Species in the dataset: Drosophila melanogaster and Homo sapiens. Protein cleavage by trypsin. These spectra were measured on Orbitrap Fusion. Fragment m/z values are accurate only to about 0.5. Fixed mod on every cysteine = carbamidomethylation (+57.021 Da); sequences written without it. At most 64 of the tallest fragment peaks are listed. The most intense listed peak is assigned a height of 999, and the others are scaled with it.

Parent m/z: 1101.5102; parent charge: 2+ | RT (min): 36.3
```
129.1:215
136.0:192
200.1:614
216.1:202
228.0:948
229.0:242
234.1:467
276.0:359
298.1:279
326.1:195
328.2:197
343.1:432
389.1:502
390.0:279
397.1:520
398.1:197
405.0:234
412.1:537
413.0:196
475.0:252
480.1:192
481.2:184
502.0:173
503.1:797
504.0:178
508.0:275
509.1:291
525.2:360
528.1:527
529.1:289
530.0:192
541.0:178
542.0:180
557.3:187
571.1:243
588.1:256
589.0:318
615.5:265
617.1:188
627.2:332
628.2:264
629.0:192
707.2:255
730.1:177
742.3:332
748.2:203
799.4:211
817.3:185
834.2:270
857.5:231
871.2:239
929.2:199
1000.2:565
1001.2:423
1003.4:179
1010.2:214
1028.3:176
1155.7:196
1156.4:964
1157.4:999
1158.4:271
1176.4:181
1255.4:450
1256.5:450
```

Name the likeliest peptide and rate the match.
- NLDCIMSIVGVEEDVMYSK: 99%

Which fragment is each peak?
y1-H2O 129.1; imm Y 136.0; a2 200.1; b2 228.0; y2 234.1; b3-NH3 326.1; b3 343.1; y3 397.1; y3+i 398.1; b4 503.1; b4+i 504.0; y4 528.1; a5 588.1; y5 627.2; y6 742.3; b7-NH3 817.3; b7 834.2; y7 871.2; b8-H2O 929.2; y8 1000.2; y8+i 1001.2; b9-H2O 1028.3; y10 1156.4; y11 1255.4

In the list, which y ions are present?
y2, y3, y4, y5, y6, y7, y8, y10 and y11.